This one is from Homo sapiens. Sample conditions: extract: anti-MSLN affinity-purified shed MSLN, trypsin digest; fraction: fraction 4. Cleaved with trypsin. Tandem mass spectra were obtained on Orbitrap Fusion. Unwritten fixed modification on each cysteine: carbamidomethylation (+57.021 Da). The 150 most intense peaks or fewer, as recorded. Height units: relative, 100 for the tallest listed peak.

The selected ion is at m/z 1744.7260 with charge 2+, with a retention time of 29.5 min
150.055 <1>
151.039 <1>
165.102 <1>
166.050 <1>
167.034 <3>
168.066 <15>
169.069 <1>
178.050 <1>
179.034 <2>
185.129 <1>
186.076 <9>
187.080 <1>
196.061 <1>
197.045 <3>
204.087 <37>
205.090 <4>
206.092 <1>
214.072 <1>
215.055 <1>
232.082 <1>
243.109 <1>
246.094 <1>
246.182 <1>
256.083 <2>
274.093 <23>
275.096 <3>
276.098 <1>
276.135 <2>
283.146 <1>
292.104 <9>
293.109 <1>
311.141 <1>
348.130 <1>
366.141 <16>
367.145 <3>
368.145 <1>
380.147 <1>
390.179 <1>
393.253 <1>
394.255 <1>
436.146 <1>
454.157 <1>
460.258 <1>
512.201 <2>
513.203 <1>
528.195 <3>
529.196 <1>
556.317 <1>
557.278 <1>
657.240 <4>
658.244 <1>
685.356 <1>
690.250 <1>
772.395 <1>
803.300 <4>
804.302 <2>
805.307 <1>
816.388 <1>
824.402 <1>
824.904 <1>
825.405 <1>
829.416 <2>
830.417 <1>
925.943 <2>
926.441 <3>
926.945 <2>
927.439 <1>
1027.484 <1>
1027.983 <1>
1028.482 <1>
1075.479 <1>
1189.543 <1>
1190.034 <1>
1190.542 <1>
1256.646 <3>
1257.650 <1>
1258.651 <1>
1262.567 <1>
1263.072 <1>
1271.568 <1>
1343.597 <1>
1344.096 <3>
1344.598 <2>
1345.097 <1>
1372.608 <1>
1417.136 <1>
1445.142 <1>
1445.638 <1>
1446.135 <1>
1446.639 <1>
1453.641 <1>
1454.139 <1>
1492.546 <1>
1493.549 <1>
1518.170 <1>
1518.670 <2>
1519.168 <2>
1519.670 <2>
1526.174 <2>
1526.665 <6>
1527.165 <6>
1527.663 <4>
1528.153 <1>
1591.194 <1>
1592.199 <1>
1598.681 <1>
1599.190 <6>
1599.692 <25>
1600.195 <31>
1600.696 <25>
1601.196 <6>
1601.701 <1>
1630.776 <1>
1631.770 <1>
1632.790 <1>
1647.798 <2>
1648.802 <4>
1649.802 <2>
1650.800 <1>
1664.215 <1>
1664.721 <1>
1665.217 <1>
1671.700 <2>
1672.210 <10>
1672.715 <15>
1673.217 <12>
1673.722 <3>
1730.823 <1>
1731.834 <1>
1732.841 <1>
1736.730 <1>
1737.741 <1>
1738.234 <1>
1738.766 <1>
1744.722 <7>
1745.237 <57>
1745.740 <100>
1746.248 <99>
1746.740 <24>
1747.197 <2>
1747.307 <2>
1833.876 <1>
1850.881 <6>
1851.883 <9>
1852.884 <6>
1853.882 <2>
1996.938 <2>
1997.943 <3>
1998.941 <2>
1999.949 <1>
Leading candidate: LAFQNMNGSEYFVK, glycosylated (about 1841 Da of glycan, composition uncertain) - 0.90
Measured neutral mass: 3487.437 Da
Fragment matches: y2 246.182 | y3 393.253 | y4 556.317 | y5 685.356 | y6 772.395 | y7 829.416 | b2 185.129 | b4 460.258 | y8-NH3 926.441 | b5-NH3 557.278 | HexNAc-2H2O oxonium 168.066 | HexNAc-H2O oxonium 186.076 | HexNAc oxonium 204.087 | NeuAc-H2O oxonium 274.093 | NeuAc oxonium 292.104 | HexHexNAc oxonium 366.141 | HexHexNAcFuc oxonium 512.201 | Hex2HexNAc oxonium 528.195 | HexHexNAcNeuAc oxonium 657.240 | Y0²⁺ 824.402 | Y1²⁺ 925.943 | Y2²⁺ 1027.484 | Y4²⁺ 1189.543 | Y0 1647.798 | Y1 1850.881 | Y1+Fuc 1996.938 | internal QN 243.109 | internal NM 246.094 | internal FQ 276.135 | internal YF-CO 283.146 | internal YF 311.141 | internal SEY 380.147 | internal FQN 390.179 | HexNAc-2H2O oxonium isotope 169.069 | HexNAc-H2O oxonium isotope 187.080 | HexNAc oxonium isotope 205.090 | HexNAc oxonium 2nd isotope 206.092 | NeuAc-H2O oxonium isotope 275.096 | NeuAc-H2O oxonium 2nd isotope 276.098 | NeuAc oxonium isotope 293.109 | HexHexNAc oxonium isotope 367.145 | HexHexNAc oxonium 2nd isotope 368.145 | y3 isotope 394.255 | HexHexNAcFuc oxonium isotope 513.203 | Hex2HexNAc oxonium isotope 529.196 | HexHexNAcNeuAc oxonium isotope 658.244 | Y0²⁺ isotope 824.904 | Y0²⁺ 2nd isotope 825.405 | y7 isotope 830.417 | y8-NH3 isotope 927.439 | Y2²⁺ isotope 1027.983 | Y2²⁺ 2nd isotope 1028.482 | Y0 isotope 1648.802 | Y0 2nd isotope 1649.802 | Y0 3rd isotope 1650.800 | Y1 isotope 1851.883 | Y1 2nd isotope 1852.884 | Y1 3rd isotope 1853.882 | Y1+Fuc isotope 1997.943 | Y1+Fuc 2nd isotope 1998.941 | Y1+Fuc 3rd isotope 1999.949